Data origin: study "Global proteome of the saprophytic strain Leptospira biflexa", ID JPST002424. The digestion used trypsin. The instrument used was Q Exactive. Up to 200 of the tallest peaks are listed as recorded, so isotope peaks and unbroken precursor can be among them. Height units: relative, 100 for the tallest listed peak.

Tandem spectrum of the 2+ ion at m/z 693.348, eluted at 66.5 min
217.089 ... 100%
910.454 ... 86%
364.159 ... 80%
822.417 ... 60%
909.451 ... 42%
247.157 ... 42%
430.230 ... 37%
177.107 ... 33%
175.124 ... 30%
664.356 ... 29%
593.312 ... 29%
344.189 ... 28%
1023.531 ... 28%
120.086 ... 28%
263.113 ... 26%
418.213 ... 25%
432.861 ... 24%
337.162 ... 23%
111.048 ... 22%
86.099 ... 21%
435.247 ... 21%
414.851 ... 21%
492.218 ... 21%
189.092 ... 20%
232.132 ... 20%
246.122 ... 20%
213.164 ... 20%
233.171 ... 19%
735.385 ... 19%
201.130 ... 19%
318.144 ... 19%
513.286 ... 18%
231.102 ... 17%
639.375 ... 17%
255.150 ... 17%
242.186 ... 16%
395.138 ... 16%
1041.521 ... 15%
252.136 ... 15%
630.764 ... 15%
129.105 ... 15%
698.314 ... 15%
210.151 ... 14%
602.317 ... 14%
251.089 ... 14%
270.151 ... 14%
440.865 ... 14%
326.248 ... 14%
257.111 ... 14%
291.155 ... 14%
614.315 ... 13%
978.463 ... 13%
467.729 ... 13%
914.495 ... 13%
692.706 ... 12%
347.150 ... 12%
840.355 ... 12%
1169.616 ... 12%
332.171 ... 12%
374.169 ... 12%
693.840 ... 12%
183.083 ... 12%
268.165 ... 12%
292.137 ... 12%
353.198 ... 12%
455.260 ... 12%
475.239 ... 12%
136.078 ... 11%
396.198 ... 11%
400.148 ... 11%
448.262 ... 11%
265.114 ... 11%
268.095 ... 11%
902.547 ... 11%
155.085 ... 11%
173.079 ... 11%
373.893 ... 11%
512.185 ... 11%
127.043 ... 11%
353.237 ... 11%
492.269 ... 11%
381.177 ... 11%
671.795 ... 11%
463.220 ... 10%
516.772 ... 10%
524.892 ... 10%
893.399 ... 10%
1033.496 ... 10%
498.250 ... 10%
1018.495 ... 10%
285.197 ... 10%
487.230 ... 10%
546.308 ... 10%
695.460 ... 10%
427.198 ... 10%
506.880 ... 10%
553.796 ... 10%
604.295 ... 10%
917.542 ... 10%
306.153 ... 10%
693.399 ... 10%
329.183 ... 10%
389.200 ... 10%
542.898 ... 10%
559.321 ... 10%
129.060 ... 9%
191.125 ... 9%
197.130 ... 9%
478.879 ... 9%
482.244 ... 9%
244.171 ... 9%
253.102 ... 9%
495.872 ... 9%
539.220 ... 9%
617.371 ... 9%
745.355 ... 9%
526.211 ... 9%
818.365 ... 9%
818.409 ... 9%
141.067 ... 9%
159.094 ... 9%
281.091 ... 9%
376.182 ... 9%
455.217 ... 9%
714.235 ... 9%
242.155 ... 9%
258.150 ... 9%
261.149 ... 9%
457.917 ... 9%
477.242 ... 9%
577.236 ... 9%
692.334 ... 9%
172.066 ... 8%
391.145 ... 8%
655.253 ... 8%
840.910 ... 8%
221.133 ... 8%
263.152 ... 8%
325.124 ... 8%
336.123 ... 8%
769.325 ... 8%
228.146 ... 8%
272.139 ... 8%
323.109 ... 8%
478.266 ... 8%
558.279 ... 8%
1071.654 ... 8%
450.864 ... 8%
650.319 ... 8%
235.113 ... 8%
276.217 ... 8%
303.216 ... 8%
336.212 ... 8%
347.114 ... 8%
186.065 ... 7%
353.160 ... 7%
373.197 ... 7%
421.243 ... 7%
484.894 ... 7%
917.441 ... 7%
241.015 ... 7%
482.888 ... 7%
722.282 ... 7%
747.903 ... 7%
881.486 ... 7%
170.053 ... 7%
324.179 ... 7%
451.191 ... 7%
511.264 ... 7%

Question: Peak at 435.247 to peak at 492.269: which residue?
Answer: Observed difference: 57.022. Matching residue: glycine (G). Residue mass: 57.021.

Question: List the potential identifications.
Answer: TDFLSSAATGPYR, probability 99%

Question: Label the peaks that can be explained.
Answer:
- 217.089: b(2)
- 364.159: b(3)
- 822.417: y(8)
- 909.451: y(9)
- 175.124: y(1)
- 664.356: y(6)
- 593.312: y(5)
- 120.086: immonium F
- 418.213: y(3)-NH3
- 86.099: immonium L/I
- 435.247: y(3)
- 189.092: a(2)
- 735.385: y(7)
- 1169.616: y(11)
- 475.239: y(4)-NH3
- 136.078: immonium Y
- 492.269: y(4)
- 477.242: b(4)
- 324.179: y(6)-NH3²⁺

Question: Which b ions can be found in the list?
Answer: b2, b3 and b4.

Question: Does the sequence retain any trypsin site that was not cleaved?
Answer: Missed sites: 0.

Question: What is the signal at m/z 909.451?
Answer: The signal at m/z 909.451 is annotated y(9): the last 9 residues (SSAATGPYR), charge 1+.